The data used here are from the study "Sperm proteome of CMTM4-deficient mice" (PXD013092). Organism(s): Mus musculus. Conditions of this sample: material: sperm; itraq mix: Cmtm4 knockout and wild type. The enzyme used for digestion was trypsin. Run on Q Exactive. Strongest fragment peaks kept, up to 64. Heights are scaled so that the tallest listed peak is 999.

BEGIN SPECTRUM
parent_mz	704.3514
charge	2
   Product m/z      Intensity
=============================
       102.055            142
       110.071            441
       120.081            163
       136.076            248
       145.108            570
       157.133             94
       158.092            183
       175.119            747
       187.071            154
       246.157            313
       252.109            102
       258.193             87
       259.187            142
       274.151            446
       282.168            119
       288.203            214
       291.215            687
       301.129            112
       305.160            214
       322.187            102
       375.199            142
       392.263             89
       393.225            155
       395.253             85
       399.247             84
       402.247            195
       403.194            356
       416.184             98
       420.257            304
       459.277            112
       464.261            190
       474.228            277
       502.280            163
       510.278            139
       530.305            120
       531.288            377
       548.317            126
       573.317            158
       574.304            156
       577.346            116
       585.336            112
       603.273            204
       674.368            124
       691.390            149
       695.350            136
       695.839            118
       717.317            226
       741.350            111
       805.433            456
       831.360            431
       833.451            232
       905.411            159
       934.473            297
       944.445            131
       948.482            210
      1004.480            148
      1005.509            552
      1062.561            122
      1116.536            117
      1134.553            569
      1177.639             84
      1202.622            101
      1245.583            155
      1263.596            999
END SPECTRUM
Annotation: y1 (175.119); y2 (322.187); y3 (393.225); y4 (464.261); y5 (577.346); y6 (691.390); y7 (805.433); y8 (934.473); y9 (1005.509); y10 (1134.553); b1 (274.151); b2 (403.194); b3 (474.228); b4 (603.273); b5 (717.317); b6 (831.360); b7 (944.445); y1-NH3 (158.092); y2-NH3 (305.160); y6-NH3 (674.368); y10-H2O (1116.536); a1 (246.157); a2 (375.199); precursor-H2O++ (695.350); precursor-NH3++ (695.839); E immonium (102.055); F immonium (120.081); cleaved tag (145.108)
Best hit: [iTRAQ4plex]-EEAENNLAAFR
Est. probability: 99%
Modified residues: an iTRAQ 4-plex tag on the N-terminus; Molecular formula: C57[13C]3H94N17[15N]O21; Matched intensity: 52%; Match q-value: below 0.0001; Observed mass: 1406.688 Da